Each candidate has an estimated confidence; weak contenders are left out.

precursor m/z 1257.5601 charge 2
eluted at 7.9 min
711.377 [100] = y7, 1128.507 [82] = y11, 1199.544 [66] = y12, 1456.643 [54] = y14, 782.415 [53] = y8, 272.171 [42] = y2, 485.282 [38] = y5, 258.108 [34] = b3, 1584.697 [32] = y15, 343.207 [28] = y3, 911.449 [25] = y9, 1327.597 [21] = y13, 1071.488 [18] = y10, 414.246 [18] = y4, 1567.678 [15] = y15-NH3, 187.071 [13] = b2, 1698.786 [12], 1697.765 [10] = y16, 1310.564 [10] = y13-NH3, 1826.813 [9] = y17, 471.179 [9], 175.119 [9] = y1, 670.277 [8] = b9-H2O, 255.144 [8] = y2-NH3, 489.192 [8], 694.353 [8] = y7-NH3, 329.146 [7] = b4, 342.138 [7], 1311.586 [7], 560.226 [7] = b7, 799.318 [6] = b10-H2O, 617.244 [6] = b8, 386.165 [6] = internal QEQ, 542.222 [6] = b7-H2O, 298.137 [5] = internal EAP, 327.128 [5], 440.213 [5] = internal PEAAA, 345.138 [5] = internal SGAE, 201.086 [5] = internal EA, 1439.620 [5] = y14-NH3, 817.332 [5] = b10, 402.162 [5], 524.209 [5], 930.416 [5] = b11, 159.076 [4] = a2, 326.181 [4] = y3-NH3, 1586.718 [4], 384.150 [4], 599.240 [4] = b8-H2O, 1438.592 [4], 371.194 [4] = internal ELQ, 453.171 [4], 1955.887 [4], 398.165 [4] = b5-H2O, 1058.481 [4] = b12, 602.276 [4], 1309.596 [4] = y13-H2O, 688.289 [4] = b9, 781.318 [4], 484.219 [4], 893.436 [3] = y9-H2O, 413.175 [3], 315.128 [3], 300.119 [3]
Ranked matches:
1. GEAASGSGAELQEQAGC[Carbamidomethyl]EAPEAAAPR	confident
Calculated mass: 2513.1089 Da | Intensity explained: 89% | Bond coverage: 21 of 25

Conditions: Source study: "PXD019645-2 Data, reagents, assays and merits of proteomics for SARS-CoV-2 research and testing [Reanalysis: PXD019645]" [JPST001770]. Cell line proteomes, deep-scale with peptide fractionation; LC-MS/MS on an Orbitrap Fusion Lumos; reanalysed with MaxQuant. Cleaved with trypsin. The experiment used Orbitrap Fusion Lumos as its mass spectrometer.